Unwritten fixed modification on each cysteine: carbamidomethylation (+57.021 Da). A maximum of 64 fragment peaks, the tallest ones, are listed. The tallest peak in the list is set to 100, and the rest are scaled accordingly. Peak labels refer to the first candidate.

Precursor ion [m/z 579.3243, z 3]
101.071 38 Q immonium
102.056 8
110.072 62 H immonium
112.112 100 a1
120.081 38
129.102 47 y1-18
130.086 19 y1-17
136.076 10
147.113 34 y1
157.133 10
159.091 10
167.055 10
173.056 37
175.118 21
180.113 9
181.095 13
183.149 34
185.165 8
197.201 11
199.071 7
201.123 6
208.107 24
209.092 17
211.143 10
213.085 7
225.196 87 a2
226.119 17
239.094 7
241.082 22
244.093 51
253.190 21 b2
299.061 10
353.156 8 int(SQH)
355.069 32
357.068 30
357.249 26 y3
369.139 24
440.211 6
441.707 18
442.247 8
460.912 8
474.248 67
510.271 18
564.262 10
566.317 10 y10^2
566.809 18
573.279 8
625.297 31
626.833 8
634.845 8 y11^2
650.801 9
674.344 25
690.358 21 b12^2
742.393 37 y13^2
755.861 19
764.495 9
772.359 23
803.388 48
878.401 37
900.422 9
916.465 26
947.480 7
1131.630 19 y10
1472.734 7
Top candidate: (+26.02)-ILSQHPNHLQGQPIK (less likely, 35%)
Precursor neutral mass: 1734.951 Da

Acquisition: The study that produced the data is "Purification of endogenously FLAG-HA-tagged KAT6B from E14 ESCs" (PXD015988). This one is from Mus musculus. Sample details: strain: E14 embryonic stem cells; material: nuclear extract; genotype: endogenous N-terminal FLAG-HA-tagged Kat6b; treatment: FLAG affinity purification, bait KAT6B; extract: anti-FLAG pull-down eluate, in-gel trypsin digest. The enzyme used for digestion was trypsin. Data were collected with HCD fragmentation on Orbitrap Fusion Lumos.